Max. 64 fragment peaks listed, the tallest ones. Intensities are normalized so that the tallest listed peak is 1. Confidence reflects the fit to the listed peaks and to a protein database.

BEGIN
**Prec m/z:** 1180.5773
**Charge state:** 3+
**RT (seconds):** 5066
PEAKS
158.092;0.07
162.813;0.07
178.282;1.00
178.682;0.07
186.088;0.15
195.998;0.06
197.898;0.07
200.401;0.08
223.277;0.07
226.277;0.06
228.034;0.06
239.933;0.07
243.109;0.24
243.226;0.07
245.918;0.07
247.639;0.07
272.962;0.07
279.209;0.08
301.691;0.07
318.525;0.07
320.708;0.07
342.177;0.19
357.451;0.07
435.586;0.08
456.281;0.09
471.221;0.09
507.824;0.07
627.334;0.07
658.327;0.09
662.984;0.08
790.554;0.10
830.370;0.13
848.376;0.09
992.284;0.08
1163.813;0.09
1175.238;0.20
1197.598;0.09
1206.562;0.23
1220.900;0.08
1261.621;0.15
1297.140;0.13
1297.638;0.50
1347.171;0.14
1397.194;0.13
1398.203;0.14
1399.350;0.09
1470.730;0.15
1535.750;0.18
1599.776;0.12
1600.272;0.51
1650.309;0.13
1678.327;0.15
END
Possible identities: {"NAGVEEFTVAELTMLAQSEVTLPDDAKEQFEK": "probable"}
Formula: C154H243N37O56S
Matched intensity: 26%
Bond coverage: 10 of 31
Source protein: Probable transcriptional regulatory protein YeeI (yeeI, O31509)
Protein positions: 186-217
Taxon: Bacillus subtilis
Fragment ions: 1206.56 -> y10, 1261.62 -> y22^2, 1297.14 -> y23^2, 1397.19 -> y25^2, 1470.73 -> y26^2, 1599.78 -> y28^2, 186.09 -> b2, 243.11 -> b3, 342.18 -> b4, 471.22 -> b5, 848.38 -> b8, 830.37 -> b8-18, 158.09 -> a2

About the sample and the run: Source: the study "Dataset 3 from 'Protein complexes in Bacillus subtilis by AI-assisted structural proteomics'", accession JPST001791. The sample material stems from Bacillus subtilis subsp. subtilis str. 168. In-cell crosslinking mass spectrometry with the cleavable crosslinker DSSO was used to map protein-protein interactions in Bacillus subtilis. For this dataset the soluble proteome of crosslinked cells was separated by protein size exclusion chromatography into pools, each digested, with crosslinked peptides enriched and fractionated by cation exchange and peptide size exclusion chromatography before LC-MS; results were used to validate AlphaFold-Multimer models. Enzyme: trypsin. Acquired on Orbitrap Fusion Lumos.